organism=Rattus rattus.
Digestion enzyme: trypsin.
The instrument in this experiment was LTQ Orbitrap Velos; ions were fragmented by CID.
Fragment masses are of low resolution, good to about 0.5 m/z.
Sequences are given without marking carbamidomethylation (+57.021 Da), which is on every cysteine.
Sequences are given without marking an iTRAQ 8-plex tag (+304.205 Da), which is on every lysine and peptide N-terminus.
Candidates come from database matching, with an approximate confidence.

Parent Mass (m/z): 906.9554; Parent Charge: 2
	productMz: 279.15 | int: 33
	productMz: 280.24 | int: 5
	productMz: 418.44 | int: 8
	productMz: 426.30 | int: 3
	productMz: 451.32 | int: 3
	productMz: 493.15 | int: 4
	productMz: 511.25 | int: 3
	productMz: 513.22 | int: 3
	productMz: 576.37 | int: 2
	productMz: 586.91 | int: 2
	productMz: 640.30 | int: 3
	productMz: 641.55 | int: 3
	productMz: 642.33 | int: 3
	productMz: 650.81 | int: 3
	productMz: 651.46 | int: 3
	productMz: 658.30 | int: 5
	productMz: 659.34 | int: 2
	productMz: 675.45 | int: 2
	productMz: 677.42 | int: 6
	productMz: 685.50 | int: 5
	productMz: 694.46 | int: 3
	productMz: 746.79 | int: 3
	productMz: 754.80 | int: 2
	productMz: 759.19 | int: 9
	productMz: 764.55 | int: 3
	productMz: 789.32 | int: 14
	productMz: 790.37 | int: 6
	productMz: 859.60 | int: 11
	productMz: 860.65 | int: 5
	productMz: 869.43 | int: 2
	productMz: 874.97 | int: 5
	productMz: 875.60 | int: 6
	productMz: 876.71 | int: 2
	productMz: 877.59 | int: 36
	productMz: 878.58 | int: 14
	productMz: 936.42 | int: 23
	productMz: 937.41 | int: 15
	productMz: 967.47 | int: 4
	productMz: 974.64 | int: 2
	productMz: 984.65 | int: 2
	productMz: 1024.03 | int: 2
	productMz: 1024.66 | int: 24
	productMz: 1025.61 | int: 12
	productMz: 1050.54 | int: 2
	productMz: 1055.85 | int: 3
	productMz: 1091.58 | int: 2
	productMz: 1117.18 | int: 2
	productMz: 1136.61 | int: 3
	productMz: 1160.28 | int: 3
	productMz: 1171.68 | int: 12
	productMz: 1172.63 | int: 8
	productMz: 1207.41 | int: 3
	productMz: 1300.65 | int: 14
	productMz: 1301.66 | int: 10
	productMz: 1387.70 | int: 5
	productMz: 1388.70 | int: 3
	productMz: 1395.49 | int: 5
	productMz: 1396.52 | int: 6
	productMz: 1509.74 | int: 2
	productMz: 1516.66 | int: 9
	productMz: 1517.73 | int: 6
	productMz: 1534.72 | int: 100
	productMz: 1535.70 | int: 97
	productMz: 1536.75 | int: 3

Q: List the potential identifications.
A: ISATSIFFESM[Oxidation]PY 99%

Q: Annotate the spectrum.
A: y2 +PY 279.15, y3 +M[Oxidation] 426.30, y4 +S 513.22, y6 +FE 789.32, y7 +F 936.42, y9 +SI 1136.61, b1 +I 418.44, b3 +SA 576.37, b4 +T 677.42, b5 +S 764.55, b6 +I 877.59, b7 +F 1024.66, b8 +F 1171.68, b9 +E 1300.65, b10 +S 1387.70, b11 +M[Oxidation] 1534.72, b6-H2O 859.60, b11-H2O 1516.66, y6 13C 790.37, b6-H2O 13C 860.65, b6 13C 878.58, y7 13C 937.41, b7 13C 1025.61, b8 13C 1172.63, b9 13C 1301.66, b10 13C 1388.70, b11-H2O 13C 1517.73, b11 13C 1535.70

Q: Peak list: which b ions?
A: b1, b3, b4, b5, b6, b7, b8, b9, b10 and b11.

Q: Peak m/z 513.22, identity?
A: m/z 513.22 is y4: the last 4 residues (SMPY), charge 1+.

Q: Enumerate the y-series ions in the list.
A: y2, y3, y4, y6, y7 and y9.

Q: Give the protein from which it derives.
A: Serine hydroxymethyltransferase (Shmt1, Q6TXG7, Rattus norvegicus), residues 357 to 369; number of other genes with the same peptide: 1.